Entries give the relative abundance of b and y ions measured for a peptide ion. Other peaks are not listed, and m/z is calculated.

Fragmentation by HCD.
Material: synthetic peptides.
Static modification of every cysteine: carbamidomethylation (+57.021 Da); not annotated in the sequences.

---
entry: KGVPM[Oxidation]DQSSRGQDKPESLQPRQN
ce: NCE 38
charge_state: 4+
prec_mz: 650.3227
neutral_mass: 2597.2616
mzs: [133.061, 186.124, 257.640, 285.192, 382.245, 417.220, 514.273, 534.775, 586.281, 642.332, 644.307, 652.328, 652.986, 701.823, 728.023, 739.682, 755.416, 765.870, 772.033, 772.366, 842.448, 971.490, 977.988, 978.976, 1035.502, 1068.543]
intensities: [22, 19, 6, 67, 7, 4, 100, 19, 7, 41, 19, 7, 9, 16, 4, 6, 16, 7, 41, 45, 46, 23, 10, 9, 10, 43]
ann: ["y1", "b2", "y4 2+", "b3", "b4", "y3", "y4", "y9 2+", "b16 3+", "y5", "b6", "y17 3+", "b18 3+", "b13 2+", "b20 3+", "y19 3+", "y6", "b14 2+", "y20 3+", "b7", "y7", "y8", "y17 2+", "b18 2+", "y18 2+", "y9"]

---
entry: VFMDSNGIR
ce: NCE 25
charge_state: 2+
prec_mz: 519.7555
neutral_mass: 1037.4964
mzs: [175.119, 247.144, 345.224, 378.185, 396.687, 459.267, 470.221, 493.212, 546.299, 661.326, 792.367, 939.435]
intensities: [3, 44, 2, 2, 6, 2, 12, 2, 11, 33, 100, 17]
ann: ["y1", "b2", "y3", "b3", "y7 2+", "y4", "y8 2+", "b4", "y5", "y6", "y7", "y8"]

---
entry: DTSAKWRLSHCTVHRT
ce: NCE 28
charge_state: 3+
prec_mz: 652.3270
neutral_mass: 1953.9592
mzs: [726.867, 790.915, 869.950]
intensities: [100, 67, 67]
ann: ["y11 2+", "y12 2+", "y14 2+"]

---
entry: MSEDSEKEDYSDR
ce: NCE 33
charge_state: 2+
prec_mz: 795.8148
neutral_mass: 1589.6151
mzs: [175.119, 219.080, 348.122, 463.149, 540.241, 564.744, 622.257, 655.268, 686.779, 730.295, 784.311, 912.406, 1041.448, 1128.480, 1243.507, 1372.550, 1459.582]
intensities: [64, 21, 14, 24, 76, 22, 41, 44, 30, 100, 73, 82, 32, 51, 41, 28, 17]
ann: ["y1", "b2", "b3", "b4", "y4", "y9 2+", "y10 2+", "y5", "y11 2+", "y12 2+", "y6", "y7", "y8", "y9", "y10", "y11", "y12"]